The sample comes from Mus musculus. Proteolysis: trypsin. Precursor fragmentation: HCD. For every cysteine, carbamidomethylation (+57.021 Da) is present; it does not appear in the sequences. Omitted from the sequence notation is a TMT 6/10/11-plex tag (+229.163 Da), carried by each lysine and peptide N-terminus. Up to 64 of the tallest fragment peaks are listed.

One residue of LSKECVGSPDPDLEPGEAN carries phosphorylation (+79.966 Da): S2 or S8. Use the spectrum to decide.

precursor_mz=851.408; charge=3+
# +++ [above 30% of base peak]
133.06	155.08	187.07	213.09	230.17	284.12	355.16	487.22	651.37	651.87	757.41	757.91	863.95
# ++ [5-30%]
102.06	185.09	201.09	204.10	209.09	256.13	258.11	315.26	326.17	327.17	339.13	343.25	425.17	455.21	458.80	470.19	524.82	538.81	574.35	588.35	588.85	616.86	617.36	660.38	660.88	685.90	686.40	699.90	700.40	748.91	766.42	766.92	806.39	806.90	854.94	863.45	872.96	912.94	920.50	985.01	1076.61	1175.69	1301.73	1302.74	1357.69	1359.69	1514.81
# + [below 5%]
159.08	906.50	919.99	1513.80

Result: site S8, LSKECVGS[+79.9663]PDPDLEPGEAN. Take b5 2+ at 538.81, b6 2+ at 588.35 and b7 2+ at 616.86: this evidence fits S8 and not S2.

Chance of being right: 99%
Assignments: b10-H3PO4 2+ iso1 = 757.91 | b10-H3PO4 2+ = 757.41 | int(EPG) = 284.12 | y5 = 487.22 | b8-H3PO4 2+ iso1 = 651.87 | b8-H3PO4 2+ = 651.37 | int(PGEA) = 355.16 | y1 = 133.06 | y2-NH3 = 187.07 | intact tag = 230.17 | b12-H3PO4 2+ = 863.45 | y2 = 204.10 | b10 2+ iso1 = 806.90 | int(GEA) = 258.11 | imm E = 102.06 | y5-NH3 = 470.19 | b5 2+ = 538.81 | b6 2+ iso1 = 588.85 | int(PDL) = 326.17 | b10 2+ = 806.39 | b6 2+ = 588.35 | b1 = 343.25 | b7 2+ iso1 = 617.36 | b8-H3PO4 iso1 = 1302.74 | b7 2+ = 616.86 | int(PDLE) = 455.21 | b8-H3PO4 = 1301.73 | b13-H3PO4 2+ iso1 = 920.50 | b6 = 1175.69 | a1 = 315.26 | b9-H3PO4 2+ = 699.90 | b5 = 1076.61 | int(PDPD) = 425.17 | b4 2+ = 458.80 | b10-H3PO4 iso1 = 1514.81 | b10-H3PO4 = 1513.80 | b13-H3PO4 2+ = 919.99